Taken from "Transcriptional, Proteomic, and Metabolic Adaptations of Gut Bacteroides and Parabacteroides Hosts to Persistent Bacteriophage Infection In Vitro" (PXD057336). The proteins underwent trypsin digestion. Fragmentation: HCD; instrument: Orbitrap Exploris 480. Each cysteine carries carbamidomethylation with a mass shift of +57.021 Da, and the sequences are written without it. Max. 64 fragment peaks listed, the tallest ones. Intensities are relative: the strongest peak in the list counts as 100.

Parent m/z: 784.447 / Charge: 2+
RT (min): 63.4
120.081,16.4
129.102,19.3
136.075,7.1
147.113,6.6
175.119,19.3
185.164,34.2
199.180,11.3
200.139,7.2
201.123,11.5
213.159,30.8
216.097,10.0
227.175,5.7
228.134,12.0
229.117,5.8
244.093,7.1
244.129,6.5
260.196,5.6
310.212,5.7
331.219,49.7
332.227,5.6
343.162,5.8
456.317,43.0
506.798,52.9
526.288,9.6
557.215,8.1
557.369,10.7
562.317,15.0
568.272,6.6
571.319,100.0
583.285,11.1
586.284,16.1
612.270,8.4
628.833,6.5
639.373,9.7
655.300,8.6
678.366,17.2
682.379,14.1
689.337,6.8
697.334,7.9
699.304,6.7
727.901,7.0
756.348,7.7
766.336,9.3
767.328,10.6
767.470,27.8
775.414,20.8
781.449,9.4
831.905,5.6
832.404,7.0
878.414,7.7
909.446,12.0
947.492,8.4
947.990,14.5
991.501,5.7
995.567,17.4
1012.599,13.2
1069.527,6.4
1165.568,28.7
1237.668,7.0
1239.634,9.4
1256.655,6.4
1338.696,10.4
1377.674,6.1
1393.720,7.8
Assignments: 175.119 -> y1 +R; 331.219 -> y2 +R; 506.798 -> y9++; 571.319 -> y10++ +E; 1256.655 -> y11 +D; 628.833 -> y11++; 678.366 -> y12++ +V; 727.901 -> y13++ +V; 213.159 -> b2 +IV; 1237.668 -> b12; 995.567 -> y9-NH3; 562.317 -> y10-H2O++; 1239.634 -> y11-NH3; 1338.696 -> y12-NH3; 185.164 -> a2; 201.123 -> internal LD-CO; 229.117 -> internal LD
Leading candidate: IVVDEPSVVALDRR [confident, 99%]
PTMs: none
Theoretical neutral mass: 1566.8730 Da
Matched intensity: 44%
Cleavages seen: 7 of 13